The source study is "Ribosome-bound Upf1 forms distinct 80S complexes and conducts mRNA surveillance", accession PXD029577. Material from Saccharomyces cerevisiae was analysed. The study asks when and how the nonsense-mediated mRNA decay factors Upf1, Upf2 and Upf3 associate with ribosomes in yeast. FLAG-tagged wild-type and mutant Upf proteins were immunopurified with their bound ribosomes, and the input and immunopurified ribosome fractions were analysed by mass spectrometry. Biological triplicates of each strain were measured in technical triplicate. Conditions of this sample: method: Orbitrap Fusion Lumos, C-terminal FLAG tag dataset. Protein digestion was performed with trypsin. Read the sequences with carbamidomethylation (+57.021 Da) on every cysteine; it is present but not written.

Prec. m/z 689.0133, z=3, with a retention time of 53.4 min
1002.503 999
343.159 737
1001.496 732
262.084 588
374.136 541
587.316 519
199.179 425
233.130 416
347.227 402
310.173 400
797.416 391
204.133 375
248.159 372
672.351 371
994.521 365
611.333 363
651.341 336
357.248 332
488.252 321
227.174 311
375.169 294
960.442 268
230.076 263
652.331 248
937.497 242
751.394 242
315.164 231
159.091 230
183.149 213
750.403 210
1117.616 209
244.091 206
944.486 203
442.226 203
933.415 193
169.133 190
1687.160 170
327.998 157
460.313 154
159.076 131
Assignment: ILSASYDNSIGFWSTIYK (strong)
Modified residues: none
Chemical formula: C97H141N21O29
Explained intensity: 26%
Cleavages seen: 6 of 17
Protein match: Ribosome biogenesis protein YTM1 (YTM1, Q12024)
Position in protein: 222-239
Species: Saccharomyces cerevisiae
Observed mass: 2064.018 Da
Order not shown by the fragments: S3-I10, S14-I16, Y17-K18
Peak assignments:
y2	310.17
y5	611.33
y6	797.42
y7	944.49
y8	1001.50
b2	227.17
b9-18	933.42
a2	199.18
NSI internal	315.16
W immonium	159.09